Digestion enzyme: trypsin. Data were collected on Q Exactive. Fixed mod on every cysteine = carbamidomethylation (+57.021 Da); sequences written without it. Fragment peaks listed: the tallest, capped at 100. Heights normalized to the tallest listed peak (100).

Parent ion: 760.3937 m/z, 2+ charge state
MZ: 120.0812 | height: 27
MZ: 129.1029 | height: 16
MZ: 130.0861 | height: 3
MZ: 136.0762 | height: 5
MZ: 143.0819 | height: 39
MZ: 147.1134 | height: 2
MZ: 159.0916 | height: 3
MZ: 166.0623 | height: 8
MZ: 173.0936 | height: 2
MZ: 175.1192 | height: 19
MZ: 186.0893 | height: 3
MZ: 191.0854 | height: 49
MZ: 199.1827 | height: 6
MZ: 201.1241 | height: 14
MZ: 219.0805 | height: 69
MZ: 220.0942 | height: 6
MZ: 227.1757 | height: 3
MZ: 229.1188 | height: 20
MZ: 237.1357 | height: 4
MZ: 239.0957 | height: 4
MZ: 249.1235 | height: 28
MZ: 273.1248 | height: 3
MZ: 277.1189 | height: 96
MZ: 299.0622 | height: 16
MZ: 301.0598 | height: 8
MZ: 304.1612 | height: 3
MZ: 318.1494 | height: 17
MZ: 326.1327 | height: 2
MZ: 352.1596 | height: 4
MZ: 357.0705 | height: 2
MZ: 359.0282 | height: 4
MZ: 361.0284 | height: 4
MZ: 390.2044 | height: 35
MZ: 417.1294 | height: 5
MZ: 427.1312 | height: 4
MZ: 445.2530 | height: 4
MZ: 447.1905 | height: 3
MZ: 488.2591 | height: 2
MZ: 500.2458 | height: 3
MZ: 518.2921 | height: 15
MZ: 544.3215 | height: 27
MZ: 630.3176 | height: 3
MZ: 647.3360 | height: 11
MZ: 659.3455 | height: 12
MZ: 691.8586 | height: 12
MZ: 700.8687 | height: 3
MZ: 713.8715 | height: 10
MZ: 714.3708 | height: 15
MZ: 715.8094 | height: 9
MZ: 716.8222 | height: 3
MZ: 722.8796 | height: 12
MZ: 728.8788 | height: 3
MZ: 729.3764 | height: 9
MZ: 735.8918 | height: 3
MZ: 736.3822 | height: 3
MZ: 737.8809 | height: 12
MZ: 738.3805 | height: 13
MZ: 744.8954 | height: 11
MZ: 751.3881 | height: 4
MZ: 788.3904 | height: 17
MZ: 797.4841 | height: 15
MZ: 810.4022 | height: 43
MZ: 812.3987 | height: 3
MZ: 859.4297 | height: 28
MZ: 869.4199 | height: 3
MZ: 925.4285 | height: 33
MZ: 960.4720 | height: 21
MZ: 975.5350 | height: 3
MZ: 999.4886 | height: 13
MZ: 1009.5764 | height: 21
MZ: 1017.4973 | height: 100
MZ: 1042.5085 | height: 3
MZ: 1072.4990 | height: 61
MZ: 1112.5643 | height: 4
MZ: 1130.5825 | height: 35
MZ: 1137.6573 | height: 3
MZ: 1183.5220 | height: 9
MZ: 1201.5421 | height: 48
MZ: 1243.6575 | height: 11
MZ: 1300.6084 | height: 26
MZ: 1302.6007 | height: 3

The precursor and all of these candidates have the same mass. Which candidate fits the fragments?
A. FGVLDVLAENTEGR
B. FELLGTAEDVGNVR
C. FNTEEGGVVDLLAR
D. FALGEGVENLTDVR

Answer: B, FELLGTAEDVGNVR. The b and y ions that match come to 2 for A, 12 for B, 1 for C and 1 for D.

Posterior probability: 0.99
Fragment assignments: 1017.50 = y(10), 277.12 = b(2), 1130.58 = y(11), 390.20 = b(3), 859.43 = y(8), 249.12 = a(2), 544.32 = y(5), 120.08 = imm(F), 960.47 = y(9), 175.12 = y(1), 788.39 = y(7), 999.49 = y(10)-H2O, 659.35 = y(6), 1243.66 = y(12), 199.18 = int. LL-CO, 445.25 = y(4), 1112.56 = y(11)-H2O, 751.39 = parent-H2O(2+), 500.25 = y(10)-H2O(2+), 227.18 = int. LL, 173.09 = int. TA
Further peaks fit a co-eluting peptide: VHDIDYTWLKPDPALGQAIK (3+, m/z 760.74): 147.11 = y(1), 237.14 = b(2), 352.16 = b(3), 797.48 = y(8), 1009.58 = y(10), 1137.66 = y(11)